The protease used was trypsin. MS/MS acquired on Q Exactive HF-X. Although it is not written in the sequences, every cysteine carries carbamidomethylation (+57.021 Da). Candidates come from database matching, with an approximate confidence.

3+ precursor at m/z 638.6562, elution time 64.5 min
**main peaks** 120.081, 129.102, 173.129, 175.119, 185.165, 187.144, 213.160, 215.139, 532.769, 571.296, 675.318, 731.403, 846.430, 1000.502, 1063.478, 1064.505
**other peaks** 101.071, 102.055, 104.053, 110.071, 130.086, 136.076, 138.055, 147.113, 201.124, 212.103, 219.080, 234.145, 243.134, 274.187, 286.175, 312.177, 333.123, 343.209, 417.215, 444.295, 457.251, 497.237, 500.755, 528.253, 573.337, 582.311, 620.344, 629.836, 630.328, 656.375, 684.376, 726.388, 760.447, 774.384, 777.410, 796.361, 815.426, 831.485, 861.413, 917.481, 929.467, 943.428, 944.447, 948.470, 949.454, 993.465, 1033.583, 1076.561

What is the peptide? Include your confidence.
KKEPEPNFEMLNNPAR (prob. 99%)

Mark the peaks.
m/z 129.102: b2^2
m/z 175.119: y1
m/z 571.296: y5
m/z 120.081: F immonium
m/z 815.426: y7
m/z 684.376: y6
m/z 104.053: M immonium
m/z 861.413: b15-H2O^2
m/z 343.209: y3
m/z 102.055: E immonium
m/z 457.251: y4

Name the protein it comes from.
26S proteasome regulatory subunit RPN2 C-terminal domain-containing protein (DPMN_138213, A0A9D4G6W6, Dreissena polymorpha), residues 296 to 311; the same sequence is also encoded elsewhere (other genes: 1).